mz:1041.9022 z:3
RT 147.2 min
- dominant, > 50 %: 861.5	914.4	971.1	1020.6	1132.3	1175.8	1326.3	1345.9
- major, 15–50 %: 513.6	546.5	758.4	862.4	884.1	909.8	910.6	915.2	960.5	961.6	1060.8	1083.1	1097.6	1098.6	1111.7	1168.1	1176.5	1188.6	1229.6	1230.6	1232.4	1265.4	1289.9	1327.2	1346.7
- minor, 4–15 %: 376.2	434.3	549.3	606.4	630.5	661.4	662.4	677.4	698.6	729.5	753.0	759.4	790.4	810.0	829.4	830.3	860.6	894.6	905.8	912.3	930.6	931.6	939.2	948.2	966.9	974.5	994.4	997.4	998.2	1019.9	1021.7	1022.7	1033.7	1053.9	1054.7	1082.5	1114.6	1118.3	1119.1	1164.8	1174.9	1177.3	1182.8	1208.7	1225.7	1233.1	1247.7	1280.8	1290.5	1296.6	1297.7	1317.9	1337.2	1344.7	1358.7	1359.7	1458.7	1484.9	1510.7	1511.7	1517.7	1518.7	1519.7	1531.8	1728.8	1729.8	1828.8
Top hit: (tmt)-GFPVGAATLADEVGVDVAQHVAEDLGK(tmt)
Confidence: 0.99
Chemical formula: C133[13C]8H225N33[15N]2O44; Calculated monoisotopic mass: 3122.6654 Da; Matched intensity: 44%; Bond coverage: 21 of 26; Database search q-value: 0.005; Cleavage: one end was not made by the enzyme; Residues the ladder does not order: G1-F2, G5-A6, L9-A10, G14-V15, L25-G26
Annotated peaks: 376.2 -> y1, 546.5 -> y3, 661.4 -> y4, 790.4 -> y5, 861.5 -> y6, 960.5 -> y7, 1097.6 -> y8, 549.3 -> y8^2, 1225.7 -> y9, 1296.6 -> y10, 698.6 -> y11^2, 1510.7 -> y12, 948.2 -> y16^2, 1247.7 -> y23^2, 1297.7 -> y24^2, 1345.9 -> y25^2, 434.3 -> b2, 630.5 -> b4, 758.4 -> b6, 829.4 -> b7, 930.6 -> b8, 1114.6 -> b10, 1229.6 -> b11, 1358.7 -> b12, 729.5 -> b13^2, 1728.8 -> b16, 914.4 -> b17^2, 1082.5 -> b20^2, 1132.3 -> b21^2, 1168.1 -> b22^2, 1232.4 -> b23^2, 1289.9 -> b24^2, 1208.7 -> y9-NH3, 1280.8 -> b24-H2O^2, 662.4 -> y4 isotope, 862.4 -> y6 isotope, 961.6 -> y7 isotope, 1098.6 -> y8 isotope, 1230.6 -> b11 isotope, 1359.7 -> b12 isotope, 1729.8 -> b16 isotope

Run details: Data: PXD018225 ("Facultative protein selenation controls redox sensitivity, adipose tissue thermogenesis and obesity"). Species sampled: Mus musculus. For digestion, trypsin was used. MS2 spectra: CID, acquired on LTQ Orbitrap Velos. Fragment tolerance: 0.5 m/z.